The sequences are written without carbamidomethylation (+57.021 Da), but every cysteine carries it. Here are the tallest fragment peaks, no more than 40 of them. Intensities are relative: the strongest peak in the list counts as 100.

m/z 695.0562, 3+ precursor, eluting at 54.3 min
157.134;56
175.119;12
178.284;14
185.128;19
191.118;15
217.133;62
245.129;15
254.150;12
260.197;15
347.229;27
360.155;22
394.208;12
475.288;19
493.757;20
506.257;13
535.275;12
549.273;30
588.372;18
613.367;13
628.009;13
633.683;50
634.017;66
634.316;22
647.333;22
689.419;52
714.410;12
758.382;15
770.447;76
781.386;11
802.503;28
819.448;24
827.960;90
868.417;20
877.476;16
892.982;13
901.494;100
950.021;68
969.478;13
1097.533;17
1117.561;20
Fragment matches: 157.134 = a2, 185.128 = b2, 217.133 = int(PF-CO), 245.129 = int(PF), 260.197 = y2, 347.229 = y3, 360.155 = int(PFD), 475.288 = y4, 588.372 = y5, 633.683 = y16 3+, 634.017 = y16 3+ M+1, 689.419 = y6, 758.382 = int(PFDLRE), 770.447 = y13 2+, 802.503 = y7, 819.448 = y14-NH3 2+, 827.960 = y14 2+, 892.982 = y15-NH3 2+, 901.494 = y15 2+, 950.021 = y16 2+
Shortlist:
  ALPFDLREPNQLTIQSIK - secure, 99%
Modifications: none | Chemical formula: C94H155N25O28 | Precursor mass error: -0.3 ppm | Share of listed intensity explained: 72% | Bond coverage: 10 of 17 | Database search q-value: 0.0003 | Species: Escherichia coli | Neutral mass: 2082.147 Da

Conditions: The material is from Escherichia coli. The sample: run type: fraction series; strain: K12; material: affinity pull-down eluate from cell lysate; genotype: SPA-tagged yacL; treatment: anti-FLAG pull-down, bait YacL; extract: sulfo-SDA crosslinked tryptic peptides, peptide size exclusion fraction; fraction: SEC fraction 08. Peptides were generated by digestion with trypsin. The mass spectrometer was Orbitrap Fusion Lumos.